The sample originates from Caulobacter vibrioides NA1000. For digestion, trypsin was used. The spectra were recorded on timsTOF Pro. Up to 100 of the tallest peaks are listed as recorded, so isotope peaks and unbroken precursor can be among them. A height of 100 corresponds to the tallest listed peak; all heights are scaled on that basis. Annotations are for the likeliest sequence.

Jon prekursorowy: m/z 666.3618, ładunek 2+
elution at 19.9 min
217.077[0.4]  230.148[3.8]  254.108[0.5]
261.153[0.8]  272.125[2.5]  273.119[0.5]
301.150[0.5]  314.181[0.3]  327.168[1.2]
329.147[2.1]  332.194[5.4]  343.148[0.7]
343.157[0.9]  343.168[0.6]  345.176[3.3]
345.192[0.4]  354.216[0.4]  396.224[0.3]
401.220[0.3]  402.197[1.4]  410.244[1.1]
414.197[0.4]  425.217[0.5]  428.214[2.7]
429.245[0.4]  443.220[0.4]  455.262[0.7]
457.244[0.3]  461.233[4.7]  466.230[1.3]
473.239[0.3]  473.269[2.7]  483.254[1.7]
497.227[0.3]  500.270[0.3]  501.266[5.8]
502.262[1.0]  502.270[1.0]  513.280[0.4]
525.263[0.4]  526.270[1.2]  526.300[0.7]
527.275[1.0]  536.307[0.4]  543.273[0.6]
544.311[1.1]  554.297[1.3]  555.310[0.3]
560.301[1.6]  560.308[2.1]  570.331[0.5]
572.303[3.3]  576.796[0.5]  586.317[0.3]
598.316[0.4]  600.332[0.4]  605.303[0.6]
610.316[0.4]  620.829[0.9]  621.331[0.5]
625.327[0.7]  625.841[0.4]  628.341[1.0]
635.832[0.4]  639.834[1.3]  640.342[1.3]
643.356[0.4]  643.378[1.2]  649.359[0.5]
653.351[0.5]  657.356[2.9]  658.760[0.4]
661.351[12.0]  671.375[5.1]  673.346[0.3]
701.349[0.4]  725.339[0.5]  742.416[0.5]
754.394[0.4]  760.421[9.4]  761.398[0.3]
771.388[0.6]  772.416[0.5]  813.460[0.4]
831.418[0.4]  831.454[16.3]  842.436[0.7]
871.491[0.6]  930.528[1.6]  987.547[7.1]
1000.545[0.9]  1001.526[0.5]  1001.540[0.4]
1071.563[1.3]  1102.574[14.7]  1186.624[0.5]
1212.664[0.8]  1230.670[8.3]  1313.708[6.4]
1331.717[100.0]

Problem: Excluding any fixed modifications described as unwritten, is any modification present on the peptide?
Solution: No, nothing to report.

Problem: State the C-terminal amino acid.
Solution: Lysine, K.

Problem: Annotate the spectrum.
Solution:
261.153,y3+
332.194,y4+
461.233,y5+
560.301,y6+
661.351,y7+
760.421,y8+
831.454,y9+
930.528,y10+
987.547,y11+
1102.574,y12+
1230.670,y13+
230.148,b2+
345.176,b3+
402.197,b4+
501.266,b5+
572.303,b6+
671.375,b7+
772.416,b8+
871.491,b9+
1000.545,b10+
1071.563,b11+
314.181,y4-H2O+
443.220,y5-H2O+
543.273,y6-NH3+
742.416,y8-H2O+
457.244,y10-NH3++
1212.664,y13-H2O+
327.168,b3-H2O+
483.254,b5-H2O+
554.297,b6-H2O+
653.351,b7-H2O+
473.269,a5+
544.311,a6+
643.378,a7+
657.356,precursor-H2O++
1331.717,precursor+
272.125,internal-DGV
301.150,internal-KDG
502.270,b5+ iso1
1001.540,b10+ iso1

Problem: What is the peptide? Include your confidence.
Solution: TKDGVAVTVEAGGK
Reliability: secure